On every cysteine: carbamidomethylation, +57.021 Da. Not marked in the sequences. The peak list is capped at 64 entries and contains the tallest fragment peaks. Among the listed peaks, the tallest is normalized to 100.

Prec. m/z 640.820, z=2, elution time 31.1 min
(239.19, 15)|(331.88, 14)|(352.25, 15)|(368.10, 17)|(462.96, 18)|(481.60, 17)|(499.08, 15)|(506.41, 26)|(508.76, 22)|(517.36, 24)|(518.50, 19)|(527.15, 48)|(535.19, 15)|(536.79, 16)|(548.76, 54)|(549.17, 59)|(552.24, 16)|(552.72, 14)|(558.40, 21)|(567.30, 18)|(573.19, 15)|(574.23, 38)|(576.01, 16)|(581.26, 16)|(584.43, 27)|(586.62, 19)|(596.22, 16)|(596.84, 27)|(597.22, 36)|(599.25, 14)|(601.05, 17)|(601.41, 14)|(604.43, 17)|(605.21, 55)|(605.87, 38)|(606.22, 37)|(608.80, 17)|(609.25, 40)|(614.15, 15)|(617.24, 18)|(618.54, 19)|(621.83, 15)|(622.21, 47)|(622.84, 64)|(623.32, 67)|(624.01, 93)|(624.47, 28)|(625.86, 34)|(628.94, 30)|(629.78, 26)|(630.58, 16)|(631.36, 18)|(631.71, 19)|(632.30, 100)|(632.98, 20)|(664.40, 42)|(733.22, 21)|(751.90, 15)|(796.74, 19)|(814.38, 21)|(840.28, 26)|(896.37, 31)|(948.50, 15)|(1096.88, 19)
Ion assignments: {"y4": 517.36, "y5 +F": 664.40, "y7++ +ME": 462.96, "y9++ +GD": 549.17, "y10++ +I": 605.21, "b6": 617.24, "b6-H2O": 599.25, "prec-H2O++": 631.71}
Interpretation: AIGDMEFKQNK
Posterior probability: 0.99
Modified residues: none
Matched intensity: 14%
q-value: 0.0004
Measured neutral mass: 1279.625 Da
Order taken from the database: G3-D4, M5-E6, K8-K11

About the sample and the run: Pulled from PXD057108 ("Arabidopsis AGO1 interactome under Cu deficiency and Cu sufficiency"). Source organism: Arabidopsis thaliana. Recorded for this sample: strain: Col-0; material: seedlings; time: 12 days growth; extract: Strep-Tactin affinity purification of TST-AGO1 complexes. The proteins were cleaved with trypsin. Spectra from Orbitrap Fusion, fragmentation method CID. Fragments were measured at unit resolution, so match them within 0.5 m/z.